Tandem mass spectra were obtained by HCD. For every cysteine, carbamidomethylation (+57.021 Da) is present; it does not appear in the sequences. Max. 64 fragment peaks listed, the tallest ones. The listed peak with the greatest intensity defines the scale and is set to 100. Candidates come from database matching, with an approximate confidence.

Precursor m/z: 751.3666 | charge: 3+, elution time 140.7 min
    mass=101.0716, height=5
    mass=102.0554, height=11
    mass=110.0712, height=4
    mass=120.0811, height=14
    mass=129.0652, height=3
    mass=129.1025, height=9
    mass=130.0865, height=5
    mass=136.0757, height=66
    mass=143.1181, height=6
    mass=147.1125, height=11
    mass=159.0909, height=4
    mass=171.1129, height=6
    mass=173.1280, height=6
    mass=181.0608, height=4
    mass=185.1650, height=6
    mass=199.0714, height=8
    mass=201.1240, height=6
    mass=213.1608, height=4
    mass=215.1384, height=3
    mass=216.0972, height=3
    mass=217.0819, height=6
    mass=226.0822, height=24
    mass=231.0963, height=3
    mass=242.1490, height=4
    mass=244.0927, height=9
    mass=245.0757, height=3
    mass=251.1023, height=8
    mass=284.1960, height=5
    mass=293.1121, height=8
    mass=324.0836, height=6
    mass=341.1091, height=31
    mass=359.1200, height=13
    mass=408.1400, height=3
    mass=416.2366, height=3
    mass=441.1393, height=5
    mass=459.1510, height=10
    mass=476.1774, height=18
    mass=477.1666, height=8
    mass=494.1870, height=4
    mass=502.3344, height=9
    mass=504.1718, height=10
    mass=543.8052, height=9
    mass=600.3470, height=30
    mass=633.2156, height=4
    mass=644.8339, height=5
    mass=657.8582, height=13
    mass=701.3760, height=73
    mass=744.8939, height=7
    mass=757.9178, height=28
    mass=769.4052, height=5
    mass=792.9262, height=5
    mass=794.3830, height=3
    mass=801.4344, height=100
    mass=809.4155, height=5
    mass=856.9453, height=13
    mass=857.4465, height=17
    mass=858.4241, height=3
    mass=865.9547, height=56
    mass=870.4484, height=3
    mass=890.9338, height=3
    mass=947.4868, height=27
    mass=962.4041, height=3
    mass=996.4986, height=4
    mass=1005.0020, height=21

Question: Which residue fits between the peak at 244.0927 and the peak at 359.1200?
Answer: Gap: 115.0273 | Match: aspartate (D) | Residue mass: 115.0269

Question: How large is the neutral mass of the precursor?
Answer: It comes to 2251.078 Da, via (m/z − 1.00728) × 3.

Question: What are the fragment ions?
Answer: 502.3344 (y4), 543.8052 (y9²⁺), 600.3470 (y10²⁺ +L), 657.8582 (y11²⁺ +D), 701.3760 (y12²⁺ +S), 757.9178 (y13²⁺ +I), 801.4344 (y14²⁺ +S), 865.9547 (y15²⁺ +E), 947.4868 (y16²⁺ +Y), 1005.0020 (y17²⁺ +D), 244.0927 (b2 +EN), 359.1200 (b3 +D), 792.9262 (y14-NH3²⁺), 856.9453 (y15-H2O²⁺), 857.4465 (y15-NH3²⁺), 226.0822 (b2-H2O), 341.1091 (b3-H2O), 504.1718 (b4-H2O), 633.2156 (b5-H2O), 102.0554 (a1), 216.0972 (a2), 173.1280 (internal SI-CO), 199.0714 (internal ES-H2O), 201.1240 (internal SI), 215.1384 (internal IT), 217.0819 (internal ES), 242.1490 (internal LQ), 293.1121 (internal YE), 408.1400 (internal DYE), 101.0716 (Q immonium), 136.0757 (Y immonium)

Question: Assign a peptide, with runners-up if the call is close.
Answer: ENDYESISDLQQGRDITRL, 0.99

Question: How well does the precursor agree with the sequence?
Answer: Theory gives m/z 751.3645; the error is then +2.8 ppm.

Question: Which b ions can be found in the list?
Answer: b2 and b3.

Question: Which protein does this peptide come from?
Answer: Phosphoprotein associated with glycosphingolipid-enriched microdomains 1 (PAG1, Q9NWQ8), residues 414 to 432.

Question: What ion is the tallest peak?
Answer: Ion: y14²⁺. m/z: 801.4344. Corresponds to the last 14 residues (SISDLQQGRDITRL), charge 2+.